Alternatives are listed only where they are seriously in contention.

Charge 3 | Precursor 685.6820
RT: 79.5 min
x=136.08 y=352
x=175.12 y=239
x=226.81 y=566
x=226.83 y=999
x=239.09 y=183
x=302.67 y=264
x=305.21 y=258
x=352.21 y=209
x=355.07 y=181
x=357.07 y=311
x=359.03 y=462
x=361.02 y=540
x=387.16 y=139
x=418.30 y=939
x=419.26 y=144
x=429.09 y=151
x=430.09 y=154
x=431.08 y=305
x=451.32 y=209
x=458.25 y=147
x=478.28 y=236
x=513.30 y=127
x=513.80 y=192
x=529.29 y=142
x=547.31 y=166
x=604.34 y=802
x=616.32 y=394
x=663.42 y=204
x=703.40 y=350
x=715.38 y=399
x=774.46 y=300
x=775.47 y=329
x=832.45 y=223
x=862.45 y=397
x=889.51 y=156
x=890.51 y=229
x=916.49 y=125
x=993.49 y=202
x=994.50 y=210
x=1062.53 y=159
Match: [TMTpro]-NQGVETEMFVSPWAR
Confidence: 0.99
Elemental formula: C85[13C]7H140N22[15N]2O27S | Monoisotopic mass: 2054.0216 Da | Explained intensity: 34% | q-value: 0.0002 | From protein: Dipeptidyl aminopeptidase/acylaminoacyl-peptidase (Bd3709, Q6MH49) | Position in protein: 238-252 | Organism: Bdellovibrio bacteriovorus | Observed mass: 2054.024 Da
Explained peaks:
y1 175.12
whole tag 305.21
b1 419.26
y4 529.29
b2 547.31
b3 604.34
y5 616.32
b4 703.40
y6 715.38
b5 832.45
y7 862.45
y8 993.49
y8 iso1 994.50
b7 1062.53

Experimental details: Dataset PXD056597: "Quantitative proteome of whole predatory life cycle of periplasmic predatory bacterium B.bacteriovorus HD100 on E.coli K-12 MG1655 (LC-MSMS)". Organism of origin: Bdellovibrio bacteriovorus HD100. Recorded for this sample: strain: HD100 and K-12 MG1655; material: cell pellet; genotype: wild type; medium: Ca/HEPES buffer. Enzymatic digestion was performed using trypsin. The data come from Orbitrap Fusion Lumos.